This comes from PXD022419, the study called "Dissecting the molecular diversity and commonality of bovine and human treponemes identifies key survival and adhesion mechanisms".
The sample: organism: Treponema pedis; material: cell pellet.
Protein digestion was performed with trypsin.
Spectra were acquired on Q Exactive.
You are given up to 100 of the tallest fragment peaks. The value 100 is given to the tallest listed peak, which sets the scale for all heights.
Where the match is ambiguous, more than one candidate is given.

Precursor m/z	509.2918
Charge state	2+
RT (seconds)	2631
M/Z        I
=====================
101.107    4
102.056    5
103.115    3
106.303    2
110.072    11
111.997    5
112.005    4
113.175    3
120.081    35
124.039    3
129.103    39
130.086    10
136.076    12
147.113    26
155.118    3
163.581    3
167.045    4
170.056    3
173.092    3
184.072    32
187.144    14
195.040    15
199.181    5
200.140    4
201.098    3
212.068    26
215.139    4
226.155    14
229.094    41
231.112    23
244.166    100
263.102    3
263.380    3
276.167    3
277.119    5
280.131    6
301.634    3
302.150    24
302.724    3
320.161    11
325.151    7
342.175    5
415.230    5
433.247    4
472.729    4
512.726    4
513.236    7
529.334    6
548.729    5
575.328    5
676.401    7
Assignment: NNIFTAIPK
Est. probability: 99%
PTMs: none | Elemental formula: C47H76N12O13 | Theoretical neutral mass: 1016.5655 Da | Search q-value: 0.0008 | Source protein: Peptidase M16 domain-containing protein (TPE_0593, S6A825) | Precursor neutral mass: 1016.569 Da | Stretches of unproven order: T5-I7
Peak labels: 147.113: y1, 244.166: y2, 529.334: y5, 676.401: y6, 229.094: b2, 342.175: b3, 129.103: y1-H2O, 130.086: y1-NH3, 226.155: y2-H2O, 212.068: b2-NH3, 325.151: b3-NH3, 201.098: a2, 173.092: internal TA, 302.150: internal FTA-H2O, 320.161: internal FTA, 433.247: internal IFTA, 101.107: imm. K, 120.081: imm. F